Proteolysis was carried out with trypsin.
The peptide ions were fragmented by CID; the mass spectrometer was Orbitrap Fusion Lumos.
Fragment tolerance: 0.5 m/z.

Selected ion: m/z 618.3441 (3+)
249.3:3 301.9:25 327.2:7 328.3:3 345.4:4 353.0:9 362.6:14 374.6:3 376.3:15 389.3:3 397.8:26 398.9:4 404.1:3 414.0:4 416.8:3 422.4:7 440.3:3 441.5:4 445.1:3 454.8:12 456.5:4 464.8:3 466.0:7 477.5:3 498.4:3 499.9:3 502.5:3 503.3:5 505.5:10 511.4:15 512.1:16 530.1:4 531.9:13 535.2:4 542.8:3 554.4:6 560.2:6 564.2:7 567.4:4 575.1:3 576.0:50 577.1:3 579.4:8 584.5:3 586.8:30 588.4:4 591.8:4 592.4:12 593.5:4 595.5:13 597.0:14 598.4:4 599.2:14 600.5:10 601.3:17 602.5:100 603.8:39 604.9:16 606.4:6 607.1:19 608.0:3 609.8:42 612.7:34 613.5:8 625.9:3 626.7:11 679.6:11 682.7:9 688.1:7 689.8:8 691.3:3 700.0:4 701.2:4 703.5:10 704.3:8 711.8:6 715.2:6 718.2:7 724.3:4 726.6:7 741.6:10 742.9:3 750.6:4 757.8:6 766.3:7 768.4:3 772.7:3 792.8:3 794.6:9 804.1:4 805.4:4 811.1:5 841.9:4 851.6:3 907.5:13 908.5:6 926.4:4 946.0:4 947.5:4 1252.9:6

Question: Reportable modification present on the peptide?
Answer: Yes, a TMT 6/10/11-plex tag on the N-terminus and a TMT 6/10/11-plex tag on K12.

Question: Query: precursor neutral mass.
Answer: 1852.010 Da, calculated as (m/z − 1.00728) × 3.

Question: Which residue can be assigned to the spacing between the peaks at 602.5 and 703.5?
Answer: Gap 101.0: threonine (T), residue mass 101.0.

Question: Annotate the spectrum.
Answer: y1 = 376.3, y2 = 505.5, y3 = 602.5, y3^2 = 301.9, y4 = 703.5, b3 = 595.5, b4^2 = 362.6, b5 = 794.6, b5^2 = 397.8, b6 = 907.5, b7^2 = 511.4, b8^2 = 576.0, b9^2 = 626.7, parent-18^3 = 612.7, b6 iso1 = 908.5

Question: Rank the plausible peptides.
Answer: [TMT6plex]-HVEQALNETPEK[TMT6plex] 99%

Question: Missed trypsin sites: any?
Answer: No site was missed.

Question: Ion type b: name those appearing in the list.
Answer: b3, b4, b5, b6, b7, b8 and b9.

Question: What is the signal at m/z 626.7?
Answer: The ion at m/z 626.7 is b9^2, corresponding to the first 9 residues (HVEQALNET), charge 2+.